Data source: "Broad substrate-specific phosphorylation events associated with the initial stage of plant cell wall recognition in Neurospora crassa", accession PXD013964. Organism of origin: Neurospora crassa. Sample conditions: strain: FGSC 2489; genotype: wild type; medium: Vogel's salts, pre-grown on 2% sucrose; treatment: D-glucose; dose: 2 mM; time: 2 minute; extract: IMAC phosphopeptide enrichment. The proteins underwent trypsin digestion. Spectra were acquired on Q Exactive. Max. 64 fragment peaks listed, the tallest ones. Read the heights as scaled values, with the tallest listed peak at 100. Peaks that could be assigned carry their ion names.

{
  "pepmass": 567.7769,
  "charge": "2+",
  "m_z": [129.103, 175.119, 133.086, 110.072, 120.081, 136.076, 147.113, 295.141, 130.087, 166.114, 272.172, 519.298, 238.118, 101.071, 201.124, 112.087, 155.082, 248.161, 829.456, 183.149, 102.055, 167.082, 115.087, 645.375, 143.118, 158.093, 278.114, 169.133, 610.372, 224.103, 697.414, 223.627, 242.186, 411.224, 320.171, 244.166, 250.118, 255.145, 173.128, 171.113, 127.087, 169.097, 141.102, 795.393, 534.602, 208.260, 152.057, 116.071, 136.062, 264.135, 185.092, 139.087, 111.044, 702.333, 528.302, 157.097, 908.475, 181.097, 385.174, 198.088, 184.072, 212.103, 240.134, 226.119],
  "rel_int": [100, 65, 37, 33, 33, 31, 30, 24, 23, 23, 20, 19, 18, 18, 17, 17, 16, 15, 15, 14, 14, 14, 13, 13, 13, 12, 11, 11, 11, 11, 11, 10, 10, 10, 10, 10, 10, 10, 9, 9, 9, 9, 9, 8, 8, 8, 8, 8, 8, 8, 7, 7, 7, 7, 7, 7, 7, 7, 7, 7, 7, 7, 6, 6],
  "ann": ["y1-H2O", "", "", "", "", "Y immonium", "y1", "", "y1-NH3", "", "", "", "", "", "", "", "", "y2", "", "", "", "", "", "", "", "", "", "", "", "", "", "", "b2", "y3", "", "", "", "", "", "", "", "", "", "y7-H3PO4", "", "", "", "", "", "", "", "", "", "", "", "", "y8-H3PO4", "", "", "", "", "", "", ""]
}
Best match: KLS(+79.97)LSDYTK (weak, 50%); else KLSLS(+79.97)DYTK (weak, 40%)
Same sequence; the site is what is uncertain.